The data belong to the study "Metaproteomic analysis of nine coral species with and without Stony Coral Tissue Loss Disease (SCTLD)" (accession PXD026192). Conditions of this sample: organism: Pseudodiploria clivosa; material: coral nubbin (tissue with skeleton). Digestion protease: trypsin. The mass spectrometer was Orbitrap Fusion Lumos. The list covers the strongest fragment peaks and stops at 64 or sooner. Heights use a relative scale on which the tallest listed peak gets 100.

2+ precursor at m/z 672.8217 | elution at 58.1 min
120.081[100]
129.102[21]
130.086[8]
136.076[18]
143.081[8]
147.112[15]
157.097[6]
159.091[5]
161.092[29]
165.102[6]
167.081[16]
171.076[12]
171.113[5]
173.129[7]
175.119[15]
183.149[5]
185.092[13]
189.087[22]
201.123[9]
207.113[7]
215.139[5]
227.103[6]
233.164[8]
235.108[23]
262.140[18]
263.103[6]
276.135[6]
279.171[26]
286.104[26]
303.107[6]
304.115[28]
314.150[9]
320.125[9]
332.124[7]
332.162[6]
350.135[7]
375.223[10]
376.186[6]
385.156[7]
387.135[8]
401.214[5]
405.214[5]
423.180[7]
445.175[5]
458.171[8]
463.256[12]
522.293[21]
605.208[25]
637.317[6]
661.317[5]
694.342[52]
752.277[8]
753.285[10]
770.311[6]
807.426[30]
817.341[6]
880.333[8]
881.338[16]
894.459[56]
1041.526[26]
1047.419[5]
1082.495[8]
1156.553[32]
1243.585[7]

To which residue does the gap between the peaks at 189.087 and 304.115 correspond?
Between the peaks lies a gap of 115.028, matching asparagine (N) with deamidation, for which the residue mass is 115.027.

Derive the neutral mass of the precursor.
1343.629 Da, found by subtracting 1.00728 from the m/z and multiplying the difference by 2.

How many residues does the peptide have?
Length: 12 residues.

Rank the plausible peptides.
TSN(deam)FSLGN(deam)FLDK
Estimated probability: 99%
Alternatives: -

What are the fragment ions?
147.112 [y1], 262.140 [y2], 375.223 [y3], 522.293 [y4], 637.317 [y5], 694.342 [y6], 807.426 [y7], 894.459 [y8], 1041.526 [y9], 1156.553 [y10], 1243.585 [y11], 189.087 [b2], 304.115 [b3], 129.102 [y1-H2O], 130.086 [y1-NH3], 171.076 [b2-H2O], 286.104 [b3-H2O], 161.092 [a2], 171.113 [int LG], 173.129 [int SL-CO], 201.123 [int SL], 207.113 [int FS-CO], 235.108 [int FS], 263.103 [int N(deam)F], 320.125 [int GN(deam)F], 332.124 [int SN(deam)F-H2O], 350.135 [int SN(deam)F], 376.186 [int N(deam)FL], 405.214 [int FSLG], 120.081 [imm(F)]

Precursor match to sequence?
m/z calculated: 672.8195. Resulting error: +3.2 ppm.

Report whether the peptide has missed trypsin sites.
No missed sites.

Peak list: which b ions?
b2 and b3.